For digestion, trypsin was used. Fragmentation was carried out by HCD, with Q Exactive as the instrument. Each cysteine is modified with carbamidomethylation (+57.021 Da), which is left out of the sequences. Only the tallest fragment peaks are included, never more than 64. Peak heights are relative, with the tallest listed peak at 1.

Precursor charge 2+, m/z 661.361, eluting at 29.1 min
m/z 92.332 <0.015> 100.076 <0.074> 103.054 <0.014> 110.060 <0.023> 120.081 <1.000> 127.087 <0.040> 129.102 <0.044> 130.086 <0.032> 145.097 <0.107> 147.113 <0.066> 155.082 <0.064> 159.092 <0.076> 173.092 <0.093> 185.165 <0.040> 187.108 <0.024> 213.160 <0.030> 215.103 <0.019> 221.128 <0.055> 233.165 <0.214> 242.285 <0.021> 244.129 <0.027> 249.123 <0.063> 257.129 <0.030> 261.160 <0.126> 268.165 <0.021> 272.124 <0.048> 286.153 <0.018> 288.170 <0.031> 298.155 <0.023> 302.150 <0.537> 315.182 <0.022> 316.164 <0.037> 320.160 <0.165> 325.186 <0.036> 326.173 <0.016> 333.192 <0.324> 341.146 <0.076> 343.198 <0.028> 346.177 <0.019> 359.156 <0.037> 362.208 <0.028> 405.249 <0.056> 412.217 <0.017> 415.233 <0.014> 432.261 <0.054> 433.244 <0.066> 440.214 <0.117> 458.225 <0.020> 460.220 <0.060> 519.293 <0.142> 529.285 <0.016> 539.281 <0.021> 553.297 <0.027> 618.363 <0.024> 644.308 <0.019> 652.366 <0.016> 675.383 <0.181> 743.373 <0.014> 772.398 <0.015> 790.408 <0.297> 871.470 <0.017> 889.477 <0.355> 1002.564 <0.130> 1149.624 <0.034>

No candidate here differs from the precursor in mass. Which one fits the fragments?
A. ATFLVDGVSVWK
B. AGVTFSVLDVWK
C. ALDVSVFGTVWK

Answer: A
Matched b and y ions by option: 13 for A, 3 for B and 3 for C.

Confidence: high, 99%
Assigned peaks: F immonium at 120.081, y1-H2O at 129.102, y1-NH3 at 130.086, a2 at 145.097, y1 at 147.113, b2-H2O at 155.082, W immonium at 159.092, b2 at 173.092, internal LV-CO at 185.165, internal VS at 187.108, internal LV at 213.160, internal VD at 215.103, internal TF-CO at 221.128, internal FL-CO at 233.165, internal GVS at 244.129, internal TF at 249.123, internal FL at 261.160, internal VDG at 272.124, internal VW at 286.153, b3-H2O at 302.150, y2-H2O at 315.182, y2-NH3 at 316.164, b3 at 320.160, y2 at 333.192, internal GVSV at 343.198, internal DGVS at 359.156, internal TFL at 362.208, a4 at 405.249, b4-H2O at 415.233, y3 at 432.261, b4 at 433.244, y4 at 519.293, y5 at 618.363, y6 at 675.383, y7-H2O at 772.398, y7 at 790.408, y8-H2O at 871.470, y8 at 889.477, y9 at 1002.564, y10 at 1149.624